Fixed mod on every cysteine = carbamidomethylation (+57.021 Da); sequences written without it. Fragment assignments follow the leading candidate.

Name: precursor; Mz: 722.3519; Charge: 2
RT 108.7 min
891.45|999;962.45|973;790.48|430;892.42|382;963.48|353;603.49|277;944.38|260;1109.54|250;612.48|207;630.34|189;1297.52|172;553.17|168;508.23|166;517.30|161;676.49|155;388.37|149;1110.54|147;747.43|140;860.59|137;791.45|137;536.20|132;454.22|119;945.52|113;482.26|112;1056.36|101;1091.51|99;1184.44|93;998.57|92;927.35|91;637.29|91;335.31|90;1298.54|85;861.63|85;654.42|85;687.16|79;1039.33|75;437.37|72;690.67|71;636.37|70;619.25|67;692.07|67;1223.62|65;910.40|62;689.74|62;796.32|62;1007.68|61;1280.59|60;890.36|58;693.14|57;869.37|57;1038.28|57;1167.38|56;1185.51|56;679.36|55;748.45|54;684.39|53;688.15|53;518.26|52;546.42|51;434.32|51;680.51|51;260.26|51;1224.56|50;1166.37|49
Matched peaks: 260.26 [y2+] | 388.37 [y4+] | 517.30 [y5+] | 630.34 [y6+] | 790.48 [y7+] | 891.45 [y8+] | 962.45 [y9+] | 1109.54 [y10+] | 1223.62 [y11+] | 612.48 [y11++] | 335.31 [b3+] | 482.26 [b4+] | 553.17 [b5+] | 927.35 [b8+] | 1056.36 [b9+] | 1184.44 [b11+] | 1297.52 [b12+] | 944.38 [y9-H2O+] | 1091.51 [y10-H2O+] | 603.49 [y11-H2O++] | 536.20 [b5-NH3+] | 636.37 [b6-H2O+] | 637.29 [b6-NH3+] | 796.32 [b7-H2O+] | 910.40 [b8-NH3+] | 1039.33 [b9-NH3+] | 1167.38 [b11-NH3+] | 1280.59 [b12-NH3+] | 454.22 [a4+] | 518.26 [y5+ M+1] | 791.45 [y7+ M+1] | 892.42 [y8+ M+1] | 945.52 [y9-H2O+ M+1] | 963.48 [y9+ M+1] | 1110.54 [y10+ M+1] | 1185.51 [b11+ M+1] | 1224.56 [y11+ M+1] | 1298.54 [b12+ M+1]
Likeliest peptide: GYNFATCLEGALK
Match probability: 99%
Formula: C64H98N16O20S | Theoretical neutral mass: 1442.6864 Da | Error: +2.0 ppm | Share of listed intensity explained: 78% | Backbone bonds with an ion: 10 of 12 | Observed mass: 1442.689 Da

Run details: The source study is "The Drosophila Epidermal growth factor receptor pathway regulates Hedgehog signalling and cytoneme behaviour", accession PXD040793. The material is from Drosophila melanogaster. Experimental condition: material: whole larvae; genotype: act-Gal4, Gal80ts > UAS-Ihog-RFP; treatment: RFP-Trap pull-down of Ihog-RFP; time: 18 h transgene expression; extract: RFP-Trap immunoprecipitate. The proteins were cleaved with trypsin. Mass spectrometer LTQ Orbitrap Velos, fragmentation CID. Fragments were measured at unit resolution, so match them within 0.5 m/z.